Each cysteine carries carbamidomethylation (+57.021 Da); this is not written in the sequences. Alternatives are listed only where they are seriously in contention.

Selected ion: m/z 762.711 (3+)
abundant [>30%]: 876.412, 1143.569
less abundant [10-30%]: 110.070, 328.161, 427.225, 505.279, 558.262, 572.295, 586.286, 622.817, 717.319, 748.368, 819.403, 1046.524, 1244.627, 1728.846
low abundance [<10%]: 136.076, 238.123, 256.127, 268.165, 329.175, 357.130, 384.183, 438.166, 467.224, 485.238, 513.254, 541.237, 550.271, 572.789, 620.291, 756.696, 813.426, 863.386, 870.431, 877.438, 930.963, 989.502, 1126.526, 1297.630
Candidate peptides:
1. AQQVMPSAGTATPGIGAQDGATTR (confidence 0.99)
PTMs: none | Intensity explained: 76% | Cleavages seen: 13 of 23 | Observed mass: 2285.111 Da
Marked peaks:
y(12) 1143.569
y(9) 876.412
y(12)++ 572.295
y(11) 1046.524
b(4) 427.225
y(19) 1728.846
y(8) 819.403
y(5) 505.279
y(7) 748.368
b(3) 328.161
b(5) 558.262
y(13)++ 622.817
y(13) 1244.627
internal PGI 268.165
y(6) 620.291
b(5)-NH3 541.237
y(10) 989.502
b(12)-NH3 1126.526
internal PSAGTA 485.238
p-H2O+++ 756.696
b(14) 1297.630
b(9) 870.431

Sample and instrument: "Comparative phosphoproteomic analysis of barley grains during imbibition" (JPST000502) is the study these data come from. Proteolysis: trypsin. Instrument | TripleTOF 5600.